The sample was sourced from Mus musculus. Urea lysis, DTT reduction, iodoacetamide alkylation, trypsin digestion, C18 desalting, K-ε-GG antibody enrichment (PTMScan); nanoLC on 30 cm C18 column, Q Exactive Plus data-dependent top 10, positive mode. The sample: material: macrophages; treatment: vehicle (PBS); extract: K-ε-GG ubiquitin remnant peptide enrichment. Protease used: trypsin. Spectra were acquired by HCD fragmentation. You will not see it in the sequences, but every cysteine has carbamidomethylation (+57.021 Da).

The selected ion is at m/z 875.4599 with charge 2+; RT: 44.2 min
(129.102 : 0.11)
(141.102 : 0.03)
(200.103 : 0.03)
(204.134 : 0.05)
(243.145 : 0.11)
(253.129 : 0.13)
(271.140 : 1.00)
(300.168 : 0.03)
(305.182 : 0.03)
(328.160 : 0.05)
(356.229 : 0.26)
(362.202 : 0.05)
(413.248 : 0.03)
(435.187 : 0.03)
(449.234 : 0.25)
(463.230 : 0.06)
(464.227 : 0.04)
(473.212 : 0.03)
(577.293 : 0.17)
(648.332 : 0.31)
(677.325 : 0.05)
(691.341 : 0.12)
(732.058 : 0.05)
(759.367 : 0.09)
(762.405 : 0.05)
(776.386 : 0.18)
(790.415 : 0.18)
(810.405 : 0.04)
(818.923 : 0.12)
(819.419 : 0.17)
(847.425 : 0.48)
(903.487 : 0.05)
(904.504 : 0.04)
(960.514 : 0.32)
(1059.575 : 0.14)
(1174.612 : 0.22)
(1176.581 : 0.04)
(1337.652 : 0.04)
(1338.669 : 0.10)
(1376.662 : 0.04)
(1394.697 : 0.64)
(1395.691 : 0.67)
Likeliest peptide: IK[GG]GYDVIAQAQSGTGK - 0.99
Mods: a diglycine remnant of ubiquitin on K2
Molecular formula: C75H124N22O26
Error: -0.3 ppm
Explained intensity: 90%
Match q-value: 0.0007
Observed mass: 1748.905 Da
Residues the ladder does not order: G15-K16
Fragment annotation: 271.140 is internal AQA, 1395.691 is y14 isotope, 1394.697 is y14, 847.425 is y9, 960.514 is y10, 648.332 is y7, 356.229 is b2, 449.234 is y5, 1174.612 is y12, 790.415 is b6, 776.386 is y8, 819.419 is y15++ isotope, 577.293 is y6, 1059.575 is y11, 691.341 is b5, 818.923 is y15++, 129.102 is y1-H2O, 759.367 is y8-NH3, 463.230 is internal K[GG]GY, 328.160 is internal QAQ, 903.487 is b7, 204.134 is y2, 362.202 is y4, 1376.662 is y14-H2O, 1337.652 is y13, 810.405 is y15-NH3++, 300.168 is internal K[GG]G, 413.248 is b3, 200.103 is internal AQ, 305.182 is y3, 435.187 is internal GYDV